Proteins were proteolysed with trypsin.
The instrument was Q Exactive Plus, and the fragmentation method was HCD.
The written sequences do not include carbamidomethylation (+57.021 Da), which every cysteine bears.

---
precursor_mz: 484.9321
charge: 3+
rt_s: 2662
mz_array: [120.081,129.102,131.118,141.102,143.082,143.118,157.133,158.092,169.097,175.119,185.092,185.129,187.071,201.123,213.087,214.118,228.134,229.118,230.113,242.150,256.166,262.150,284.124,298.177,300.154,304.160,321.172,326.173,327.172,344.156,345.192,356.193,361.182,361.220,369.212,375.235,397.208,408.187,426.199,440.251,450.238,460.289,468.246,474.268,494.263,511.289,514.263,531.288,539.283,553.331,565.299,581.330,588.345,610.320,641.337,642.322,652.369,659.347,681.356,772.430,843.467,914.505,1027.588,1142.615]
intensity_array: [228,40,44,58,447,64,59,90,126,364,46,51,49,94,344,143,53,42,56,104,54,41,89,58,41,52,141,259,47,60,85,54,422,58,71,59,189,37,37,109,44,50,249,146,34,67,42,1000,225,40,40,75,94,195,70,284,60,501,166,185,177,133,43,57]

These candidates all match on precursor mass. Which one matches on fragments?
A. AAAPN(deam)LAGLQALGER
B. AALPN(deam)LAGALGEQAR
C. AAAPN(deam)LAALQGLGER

AAAPN(deam)LAALQGLGER, listed as C.

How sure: near certain
Matched peaks:
| m/z | ion |
|---|---|
| 141.102 | internal AP-CO |
| 143.082 | b2 |
| 157.133 | internal LA-CO |
| 158.092 | y1-NH3 |
| 169.097 | internal AP |
| 175.119 | y1 |
| 185.092 | internal PN(deam)-CO |
| 185.129 | internal LA |
| 187.071 | internal GE |
| 201.123 | internal N(deam)L-CO |
| 213.087 | internal PN(deam) |
| 214.118 | b3 |
| 228.134 | internal GLG |
| 229.118 | internal N(deam)L |
| 242.150 | internal LQ |
| 256.166 | internal LAA |
| 284.124 | internal APN(deam) |
| 300.154 | internal N(deam)LA |
| 304.160 | y2 |
| 321.172 | y6-H2O(2+) |
| 326.173 | internal PN(deam)L |
| 344.156 | y3-NH3 |
| 356.193 | internal QGLG |
| 361.182 | y3 |
| 397.208 | internal APN(deam)L |
| 408.187 | b5-H2O |
| 426.199 | b5 |
| 468.246 | internal PN(deam)LAA |
| 474.268 | y4 |
| 511.289 | a6 |
| 514.263 | y5-NH3 |
| 531.288 | y5 |
| 539.283 | b6 |
| 581.330 | internal PN(deam)LAAL |
| 610.320 | b7 |
| 641.337 | y6-H2O |
| 642.322 | y6-NH3 |
| 659.347 | y6 |
| 681.356 | b8 |
| 772.430 | y7 |
| 843.467 | y8 |
| 914.505 | y9 |
| 1027.588 | y10 |
| 1142.615 | y11 |